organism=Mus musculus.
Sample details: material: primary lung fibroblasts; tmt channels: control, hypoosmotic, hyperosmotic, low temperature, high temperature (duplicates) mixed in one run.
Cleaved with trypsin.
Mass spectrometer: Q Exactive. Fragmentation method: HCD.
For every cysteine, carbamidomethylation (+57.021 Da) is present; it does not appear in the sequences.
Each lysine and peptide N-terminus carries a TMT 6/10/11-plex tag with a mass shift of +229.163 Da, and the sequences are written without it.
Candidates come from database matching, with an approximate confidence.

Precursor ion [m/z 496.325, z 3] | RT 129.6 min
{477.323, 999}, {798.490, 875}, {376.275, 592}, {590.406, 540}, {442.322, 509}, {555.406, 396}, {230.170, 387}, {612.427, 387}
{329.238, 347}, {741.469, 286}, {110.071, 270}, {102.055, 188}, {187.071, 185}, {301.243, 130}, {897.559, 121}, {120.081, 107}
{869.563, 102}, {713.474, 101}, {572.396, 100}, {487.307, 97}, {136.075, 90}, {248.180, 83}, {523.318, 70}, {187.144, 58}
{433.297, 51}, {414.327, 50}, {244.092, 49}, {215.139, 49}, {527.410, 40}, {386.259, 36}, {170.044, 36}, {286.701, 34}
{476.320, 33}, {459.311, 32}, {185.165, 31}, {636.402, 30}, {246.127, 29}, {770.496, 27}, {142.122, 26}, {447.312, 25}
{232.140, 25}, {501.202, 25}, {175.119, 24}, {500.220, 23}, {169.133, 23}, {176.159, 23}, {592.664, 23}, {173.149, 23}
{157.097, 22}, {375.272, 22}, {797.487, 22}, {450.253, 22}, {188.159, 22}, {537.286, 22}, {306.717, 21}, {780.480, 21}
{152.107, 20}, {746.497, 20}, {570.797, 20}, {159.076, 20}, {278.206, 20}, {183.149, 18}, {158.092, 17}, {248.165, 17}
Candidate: VLLGEGVLTK
ID confidence: more likely than not, 80%
Alternative assignments: VLIGEGVLTK - less likely, 20%
Identified fragments (first sequence): {"102.055": "imm(E)", "157.097": "internal GV", "159.076": "internal GE-CO", "187.071": "internal GE", "187.144": "internal LT-CO", "215.139": "internal LT", "230.170": "cleaved tag", "244.092": "internal GEG", "286.701": "y3-H2O(2+)", "301.243": "a1", "329.238": "b1", "376.275": "y1", "414.327": "a2", "442.322": "b2", "459.311": "y2-H2O", "477.323": "y2", "527.410": "a3", "555.406": "b3", "572.396": "y3-H2O", "590.406": "y3", "612.427": "b4", "713.474": "a5", "741.469": "b5", "746.497": "y5", "770.496": "a6", "780.480": "b6-H2O", "798.490": "b6", "869.563": "a7", "897.559": "b7"}